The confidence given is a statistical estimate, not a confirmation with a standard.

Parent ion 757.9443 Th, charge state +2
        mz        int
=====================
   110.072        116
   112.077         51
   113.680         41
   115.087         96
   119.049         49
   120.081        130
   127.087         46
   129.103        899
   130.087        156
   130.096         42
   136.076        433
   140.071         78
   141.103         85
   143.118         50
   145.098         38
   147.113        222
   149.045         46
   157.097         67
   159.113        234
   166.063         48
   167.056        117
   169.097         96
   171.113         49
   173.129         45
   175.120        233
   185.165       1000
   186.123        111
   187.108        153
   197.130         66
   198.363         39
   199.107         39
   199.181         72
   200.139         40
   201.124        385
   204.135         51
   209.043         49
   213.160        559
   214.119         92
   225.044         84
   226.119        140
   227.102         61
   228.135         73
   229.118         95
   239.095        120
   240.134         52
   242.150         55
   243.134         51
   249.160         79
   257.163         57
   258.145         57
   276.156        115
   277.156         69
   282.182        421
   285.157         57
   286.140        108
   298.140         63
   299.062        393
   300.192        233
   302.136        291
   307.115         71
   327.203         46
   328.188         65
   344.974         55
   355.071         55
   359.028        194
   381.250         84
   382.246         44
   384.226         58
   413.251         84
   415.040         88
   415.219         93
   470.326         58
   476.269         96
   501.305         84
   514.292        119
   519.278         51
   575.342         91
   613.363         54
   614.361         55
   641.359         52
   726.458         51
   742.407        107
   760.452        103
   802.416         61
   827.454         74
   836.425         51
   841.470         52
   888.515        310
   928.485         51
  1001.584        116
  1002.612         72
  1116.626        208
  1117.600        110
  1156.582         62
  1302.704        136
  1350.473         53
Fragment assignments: 147.113 y1, 276.156 y2, 476.269 y4, 575.342 y5, 760.452 y7, 888.515 y9, 1001.584 y10, 501.305 y10^2+, 1116.626 y11, 213.160 b2, 300.192 b3, 514.292 b5, 129.103 y1-H2O, 130.087 y1-NH3, 258.145 y2-H2O, 282.182 b3-H2O, 381.250 b4-H2O, 185.165 a2, 242.150 internal-LGA, 257.163 internal-AGK, 286.140 internal-DLG, 302.136 internal-SVD, 328.188 internal-VDL, 415.219 internal-LSVD
Match: VLSVDLGAGKVTVEK
Assignment confidence: near certain, 99%
Not ruled out: -
PTMs: none
Calculated monoisotopic mass: 1513.8716 Da
Organism: Nitrospira moscoviensis
Residues the ladder does not order: V1-L2, G7-A8, G9-K10, T12-V13

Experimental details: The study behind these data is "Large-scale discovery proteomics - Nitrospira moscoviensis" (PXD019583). Species: Nitrospira moscoviensis. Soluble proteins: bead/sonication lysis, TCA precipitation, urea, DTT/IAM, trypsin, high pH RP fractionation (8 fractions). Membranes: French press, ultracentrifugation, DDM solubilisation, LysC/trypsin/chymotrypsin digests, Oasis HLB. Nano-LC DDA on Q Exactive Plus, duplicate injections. The sample: strain: M-1; genome: NZ_CP011801.1; material: cells; medium: NOB mineral salts medium with nitrite; setting: membrane bioreactor, steady state; extract: membrane protein fraction (DDM solubilised). Digest: trypsin.